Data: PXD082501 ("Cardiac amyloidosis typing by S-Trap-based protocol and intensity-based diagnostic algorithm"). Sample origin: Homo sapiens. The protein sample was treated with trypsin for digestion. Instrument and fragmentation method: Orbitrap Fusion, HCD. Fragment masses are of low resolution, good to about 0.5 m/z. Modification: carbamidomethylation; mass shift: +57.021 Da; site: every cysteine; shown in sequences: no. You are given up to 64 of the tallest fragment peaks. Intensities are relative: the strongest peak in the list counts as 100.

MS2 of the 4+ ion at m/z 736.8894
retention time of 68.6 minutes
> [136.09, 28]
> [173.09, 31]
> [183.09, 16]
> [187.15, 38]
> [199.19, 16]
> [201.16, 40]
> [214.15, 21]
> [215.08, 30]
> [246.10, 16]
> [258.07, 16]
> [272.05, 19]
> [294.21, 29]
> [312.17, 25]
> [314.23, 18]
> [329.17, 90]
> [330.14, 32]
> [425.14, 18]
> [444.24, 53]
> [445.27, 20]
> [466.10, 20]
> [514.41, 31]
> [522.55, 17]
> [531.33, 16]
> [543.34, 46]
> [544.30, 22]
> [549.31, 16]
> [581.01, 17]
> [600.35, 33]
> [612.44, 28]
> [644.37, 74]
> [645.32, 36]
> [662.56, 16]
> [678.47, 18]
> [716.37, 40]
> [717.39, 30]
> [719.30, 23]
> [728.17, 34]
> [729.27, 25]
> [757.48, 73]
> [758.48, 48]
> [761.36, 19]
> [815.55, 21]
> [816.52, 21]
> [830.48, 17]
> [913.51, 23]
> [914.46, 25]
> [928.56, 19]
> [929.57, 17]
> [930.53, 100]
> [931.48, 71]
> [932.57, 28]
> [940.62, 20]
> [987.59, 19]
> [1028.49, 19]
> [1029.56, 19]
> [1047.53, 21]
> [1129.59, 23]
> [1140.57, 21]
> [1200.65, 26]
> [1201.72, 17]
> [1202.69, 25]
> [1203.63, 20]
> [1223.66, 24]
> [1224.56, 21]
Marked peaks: 329.17 [y3], 444.24 [y4], 543.34 [y5], 644.37 [y6], 757.48 [y7], 913.51 [y9], 1028.49 [y10], 1202.69 [y12], 716.37 [b6], 930.53 [b8], 514.41 [b9²⁺], 1140.57 [b10], 312.17 [y3-NH3], 1223.66 [b11-H2O], 815.55 [b7 or b15²⁺], 136.09 [immonium Y], 445.27 [y4 13C], 544.30 [y5 13C], 645.32 [y6 13C], 931.48 [b8 13C], 1203.63 [y12 13C], 1224.56 [b11-H2O 13C]
Proposed peptide: YRIPADVDPLTITSSLSSDGVLTVN(deam)GPR (98%)
Mods: deamidation on N25
Elemental formula: C128H210N34O45
Calculated mass: 2943.5189 Da
Precursor error: +3.2 ppm
Backbone bonds with an ion: 12 of 27
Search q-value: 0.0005
Source protein: Alpha-crystallin B chain (CRYAB, P02511)
Residues: 122-149
Organism: Homo sapiens
Measured neutral mass: 2943.528 Da